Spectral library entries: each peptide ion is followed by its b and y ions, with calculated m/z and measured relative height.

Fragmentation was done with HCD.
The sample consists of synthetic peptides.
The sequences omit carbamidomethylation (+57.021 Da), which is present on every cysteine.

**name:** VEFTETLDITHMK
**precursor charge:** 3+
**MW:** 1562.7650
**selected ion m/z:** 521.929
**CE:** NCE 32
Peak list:
m/z:147.113, relInt:112, ion:y1
m/z:229.118, relInt:652, ion:b2
m/z:278.153, relInt:164, ion:y2
m/z:315.176, relInt:33, ion:y5^2
m/z:372.689, relInt:144, ion:y6^2
m/z:376.187, relInt:41, ion:b3
m/z:415.212, relInt:262, ion:y3
m/z:429.231, relInt:20, ion:y7^2
m/z:477.234, relInt:36, ion:b4
m/z:479.755, relInt:50, ion:y8^2
m/z:516.260, relInt:415, ion:y4
m/z:594.800, relInt:163, ion:y10^2
m/z:629.344, relInt:294, ion:y5
m/z:668.334, relInt:125, ion:y11^2
m/z:707.325, relInt:53, ion:b6
m/z:709.337, relInt:14, ion:b12^2
m/z:732.856, relInt:31, ion:y12^2
m/z:744.371, relInt:999, ion:y6
m/z:820.409, relInt:41, ion:b7
m/z:857.455, relInt:365, ion:y7
m/z:958.503, relInt:434, ion:y8
m/z:1087.545, relInt:325, ion:y9
m/z:1188.593, relInt:136, ion:y10

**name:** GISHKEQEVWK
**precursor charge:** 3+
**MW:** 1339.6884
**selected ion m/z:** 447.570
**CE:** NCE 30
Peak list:
m/z:147.113, relInt:271, ion:y1
m/z:171.113, relInt:160, ion:b2
m/z:258.145, relInt:63, ion:b3
m/z:333.192, relInt:200, ion:y2
m/z:432.261, relInt:62, ion:y3
m/z:473.753, relInt:68, ion:y7^2
m/z:504.759, relInt:47, ion:b9^2
m/z:542.283, relInt:249, ion:y8^2
m/z:561.303, relInt:115, ion:y4
m/z:585.799, relInt:999, ion:y9^2
m/z:818.404, relInt:115, ion:y6
m/z:946.499, relInt:206, ion:y7

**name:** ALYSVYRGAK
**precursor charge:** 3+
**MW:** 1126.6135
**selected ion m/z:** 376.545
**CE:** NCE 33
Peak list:
m/z:147.113, relInt:197, ion:y1
m/z:185.128, relInt:122, ion:b2
m/z:218.150, relInt:21, ion:y2
m/z:275.171, relInt:71, ion:y3
m/z:297.672, relInt:17, ion:y5^2
m/z:347.206, relInt:81, ion:y6^2
m/z:390.722, relInt:195, ion:y7^2
m/z:431.272, relInt:71, ion:y4
m/z:472.253, relInt:136, ion:y8^2
m/z:594.336, relInt:607, ion:y5
m/z:693.404, relInt:469, ion:y6
m/z:780.436, relInt:999, ion:y7
m/z:943.500, relInt:49, ion:y8

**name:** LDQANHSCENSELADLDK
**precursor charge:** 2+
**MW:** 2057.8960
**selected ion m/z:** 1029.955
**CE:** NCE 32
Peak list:
m/z:147.113, relInt:709, ion:y1
m/z:229.118, relInt:538, ion:b2
m/z:262.140, relInt:999, ion:y2
m/z:357.177, relInt:485, ion:b3
m/z:375.224, relInt:989, ion:y3
m/z:490.251, relInt:902, ion:y4
m/z:542.257, relInt:462, ion:b5
m/z:561.288, relInt:792, ion:y5
m/z:674.372, relInt:641, ion:y6
m/z:679.316, relInt:554, ion:b6
m/z:915.900, relInt:883, ion:y16^2
m/z:1169.464, relInt:641, ion:b10
m/z:1380.595, relInt:583, ion:y12
m/z:1385.539, relInt:683, ion:b12
m/z:1569.660, relInt:402, ion:b14
m/z:1684.687, relInt:539, ion:b15

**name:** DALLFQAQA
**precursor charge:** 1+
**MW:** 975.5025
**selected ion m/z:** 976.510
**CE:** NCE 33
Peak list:
m/z:187.071, relInt:147, ion:b2
m/z:218.114, relInt:90, ion:y2
m/z:289.151, relInt:81, ion:y3
m/z:300.155, relInt:999, ion:b3
m/z:413.239, relInt:392, ion:b4
m/z:417.209, relInt:64, ion:y4
m/z:560.308, relInt:107, ion:b5
m/z:564.278, relInt:32, ion:y5
m/z:677.362, relInt:5, ion:y6
m/z:688.366, relInt:36, ion:b6
m/z:759.404, relInt:67, ion:b7

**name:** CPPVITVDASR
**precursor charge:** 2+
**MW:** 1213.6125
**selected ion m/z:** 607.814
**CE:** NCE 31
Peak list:
m/z:175.119, relInt:109, ion:y1
m/z:258.091, relInt:88, ion:b2
m/z:333.188, relInt:174, ion:y3
m/z:355.143, relInt:122, ion:b3
m/z:448.215, relInt:50, ion:y4
m/z:454.212, relInt:39, ion:b4
m/z:479.272, relInt:170, ion:y9^2
m/z:527.798, relInt:475, ion:y10^2
m/z:547.283, relInt:95, ion:y5
m/z:648.331, relInt:349, ion:y6
m/z:761.415, relInt:502, ion:y7
m/z:860.484, relInt:123, ion:y8
m/z:957.536, relInt:999, ion:y9

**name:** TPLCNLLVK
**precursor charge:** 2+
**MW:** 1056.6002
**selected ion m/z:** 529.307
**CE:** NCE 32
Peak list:
m/z:147.113, relInt:219, ion:y1
m/z:199.108, relInt:129, ion:b2
m/z:246.181, relInt:132, ion:y2
m/z:312.192, relInt:51, ion:b3
m/z:359.265, relInt:47, ion:y3
m/z:373.715, relInt:6, ion:y6^2
m/z:430.257, relInt:64, ion:y7^2
m/z:472.222, relInt:14, ion:b4
m/z:472.349, relInt:25, ion:y4
m/z:478.784, relInt:999, ion:y8^2
m/z:586.265, relInt:38, ion:b5
m/z:586.392, relInt:86, ion:y5
m/z:699.349, relInt:92, ion:b6
m/z:746.423, relInt:433, ion:y6
m/z:812.433, relInt:50, ion:b7
m/z:859.507, relInt:379, ion:y7
m/z:911.502, relInt:13, ion:b8
m/z:956.560, relInt:91, ion:y8

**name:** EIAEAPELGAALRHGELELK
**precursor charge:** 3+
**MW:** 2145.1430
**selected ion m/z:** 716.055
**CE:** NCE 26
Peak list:
m/z:147.113, relInt:14, ion:y1
m/z:243.134, relInt:112, ion:b2
m/z:260.197, relInt:31, ion:y2
m/z:314.171, relInt:32, ion:b3
m/z:443.214, relInt:36, ion:b4
m/z:502.324, relInt:12, ion:y4
m/z:514.251, relInt:28, ion:b5
m/z:547.819, relInt:4, ion:y9^2
m/z:583.338, relInt:4, ion:y10^2
m/z:647.367, relInt:55, ion:y12^2
m/z:703.909, relInt:53, ion:y13^2
m/z:768.431, relInt:30, ion:y14^2
m/z:816.957, relInt:999, ion:y15^2
m/z:822.921, relInt:24, ion:b16^2
m/z:825.446, relInt:6, ion:y7
m/z:852.476, relInt:458, ion:y16^2
m/z:879.463, relInt:17, ion:b17^2
m/z:916.997, relInt:195, ion:y17^2
m/z:943.984, relInt:15, ion:b18^2
m/z:952.515, relInt:565, ion:y18^2
m/z:1293.727, relInt:5, ion:y12

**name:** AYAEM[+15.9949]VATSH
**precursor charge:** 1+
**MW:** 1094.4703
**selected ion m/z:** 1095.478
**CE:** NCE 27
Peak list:
m/z:156.077, relInt:248, ion:y1
m/z:235.108, relInt:61, ion:b2
m/z:243.109, relInt:220, ion:y2
m/z:306.145, relInt:85, ion:b3
m/z:344.156, relInt:555, ion:y3
m/z:415.194, relInt:999, ion:y4
m/z:435.187, relInt:160, ion:b4
m/z:514.262, relInt:401, ion:y5
m/z:582.223, relInt:328, ion:b5
m/z:661.297, relInt:299, ion:y6
m/z:681.291, relInt:559, ion:b6
m/z:752.328, relInt:448, ion:b7
m/z:790.340, relInt:186, ion:y7
m/z:853.376, relInt:289, ion:b8
m/z:861.377, relInt:218, ion:y8
m/z:940.408, relInt:169, ion:b9
m/z:1024.440, relInt:28, ion:y9

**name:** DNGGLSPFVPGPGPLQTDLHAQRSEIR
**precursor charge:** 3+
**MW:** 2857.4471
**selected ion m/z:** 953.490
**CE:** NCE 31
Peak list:
m/z:175.119, relInt:36, ion:y1
m/z:230.077, relInt:14, ion:b2
m/z:287.099, relInt:16, ion:b3
m/z:288.203, relInt:43, ion:y2
m/z:344.120, relInt:39, ion:b4
m/z:457.204, relInt:14, ion:b5
m/z:504.278, relInt:6, ion:y4
m/z:544.236, relInt:25, ion:b6
m/z:555.312, relInt:13, ion:y9^2
m/z:612.826, relInt:5, ion:y10^2
m/z:663.350, relInt:9, ion:y11^2
m/z:727.379, relInt:7, ion:y12^2
m/z:832.447, relInt:18, ion:y14^2
m/z:860.958, relInt:9, ion:y15^2
m/z:887.426, relInt:10, ion:b9
m/z:909.484, relInt:52, ion:y16^2
m/z:937.995, relInt:39, ion:y17^2
m/z:986.522, relInt:999, ion:y18^2
m/z:1036.056, relInt:69, ion:y19^2
m/z:1109.590, relInt:101, ion:y20^2
m/z:1109.617, relInt:101, ion:y9
m/z:1158.116, relInt:378, ion:y21^2
m/z:1201.632, relInt:122, ion:y22^2
m/z:1258.174, relInt:8, ion:y23^2
m/z:1286.685, relInt:8, ion:y24^2

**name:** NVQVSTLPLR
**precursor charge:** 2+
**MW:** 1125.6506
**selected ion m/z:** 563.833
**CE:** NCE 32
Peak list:
m/z:175.119, relInt:92, ion:y1
m/z:214.119, relInt:371, ion:b2
m/z:288.203, relInt:10, ion:y2
m/z:300.197, relInt:4, ion:y5^2
m/z:342.177, relInt:446, ion:b3
m/z:343.713, relInt:8, ion:y6^2
m/z:385.256, relInt:390, ion:y3
m/z:441.246, relInt:74, ion:b4
m/z:457.277, relInt:17, ion:y8^2
m/z:498.340, relInt:140, ion:y4
m/z:506.811, relInt:4, ion:y9^2
m/z:528.278, relInt:6, ion:b5
m/z:599.388, relInt:204, ion:y5
m/z:686.420, relInt:999, ion:y6
m/z:785.488, relInt:735, ion:y7
m/z:913.547, relInt:843, ion:y8